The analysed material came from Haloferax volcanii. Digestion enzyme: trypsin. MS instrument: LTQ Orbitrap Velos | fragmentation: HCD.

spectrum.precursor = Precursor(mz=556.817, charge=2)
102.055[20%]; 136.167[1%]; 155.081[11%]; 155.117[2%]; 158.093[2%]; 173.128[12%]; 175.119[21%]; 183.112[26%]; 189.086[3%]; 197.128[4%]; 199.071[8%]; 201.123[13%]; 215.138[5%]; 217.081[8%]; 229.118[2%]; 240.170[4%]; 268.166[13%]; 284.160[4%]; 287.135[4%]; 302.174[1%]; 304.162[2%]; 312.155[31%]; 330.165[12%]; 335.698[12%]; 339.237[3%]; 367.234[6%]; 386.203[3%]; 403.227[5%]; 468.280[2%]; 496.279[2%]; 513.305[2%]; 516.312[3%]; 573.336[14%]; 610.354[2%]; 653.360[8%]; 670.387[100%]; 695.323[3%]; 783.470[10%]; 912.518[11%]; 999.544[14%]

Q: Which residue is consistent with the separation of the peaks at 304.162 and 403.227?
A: The interval measures 99.065 and matches valine (V), residue mass 99.068.

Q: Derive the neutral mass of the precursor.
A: With 1.00728 as the proton mass, (m/z − 1.00728) × 2 = 1111.619 Da.

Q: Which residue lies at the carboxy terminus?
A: That is arginine (R).

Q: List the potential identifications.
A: LSELPGIVER, 0.99

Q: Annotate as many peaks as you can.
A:
670.387 → y6
312.155 → b3-H2O
183.112 → b2-H2O
175.119 → y1
102.055 → imm(E)
999.544 → y9
573.336 → y5
201.123 → b2
268.166 → internal-LPG
330.165 → b3
173.128 → a2
335.698 → y6++
912.518 → y8
155.081 → internal-PG
783.470 → y7
653.360 → y6-NH3
217.081 → internal-SE
199.071 → internal-SE-H2O
367.234 → internal-PGIV
403.227 → y3
287.135 → y2-NH3
386.203 → y3-NH3
516.312 → y4
189.086 → internal-SE-CO
304.162 → y2
229.118 → internal-VE
158.093 → y1-NH3
496.279 → internal-PGIVE
302.174 → a3

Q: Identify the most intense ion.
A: The peak at m/z 670.387 is assigned to y6, which represents the last 6 residues (PGIVER), charge 1+.

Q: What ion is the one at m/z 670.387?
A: The ion y6 gives the peak at m/z 670.387; it corresponds to the last 6 residues (PGIVER), charge 1+.

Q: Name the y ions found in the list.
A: y1, y2, y3, y4, y5, y6, y7, y8 and y9.